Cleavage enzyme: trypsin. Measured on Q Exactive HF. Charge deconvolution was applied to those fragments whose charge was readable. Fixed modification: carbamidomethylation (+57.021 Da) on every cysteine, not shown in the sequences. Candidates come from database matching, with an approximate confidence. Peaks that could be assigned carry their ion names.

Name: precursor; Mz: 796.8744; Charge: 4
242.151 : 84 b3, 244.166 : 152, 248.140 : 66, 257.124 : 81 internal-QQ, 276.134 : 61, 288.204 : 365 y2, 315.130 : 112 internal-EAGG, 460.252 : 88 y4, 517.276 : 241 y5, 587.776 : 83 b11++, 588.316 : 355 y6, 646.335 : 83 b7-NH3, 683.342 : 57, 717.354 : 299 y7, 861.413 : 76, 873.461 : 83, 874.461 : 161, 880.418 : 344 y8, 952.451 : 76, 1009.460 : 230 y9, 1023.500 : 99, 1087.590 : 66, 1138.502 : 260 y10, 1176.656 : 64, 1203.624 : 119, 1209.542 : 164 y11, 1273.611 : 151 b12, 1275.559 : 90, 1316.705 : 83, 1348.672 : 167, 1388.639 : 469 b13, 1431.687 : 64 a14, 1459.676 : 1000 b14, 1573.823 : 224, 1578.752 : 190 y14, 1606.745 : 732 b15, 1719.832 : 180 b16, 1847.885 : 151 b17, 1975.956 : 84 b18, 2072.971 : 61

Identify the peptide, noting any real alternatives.
- LAGGNHLHEMNVDAFLQQAEEYEAGGDLR - firm

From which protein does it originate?
Peptidase M48 domain-containing protein (SRIMR7_27210, A0ABY3Z8P2), residues 215 to 243.

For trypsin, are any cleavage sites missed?
There are none.

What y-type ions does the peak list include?
y2, y4, y5, y6, y7, y8, y9, y10, y11 and y14.

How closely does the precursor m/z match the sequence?
Since the calculated m/z is 796.8743, the error works out to +0.2 ppm.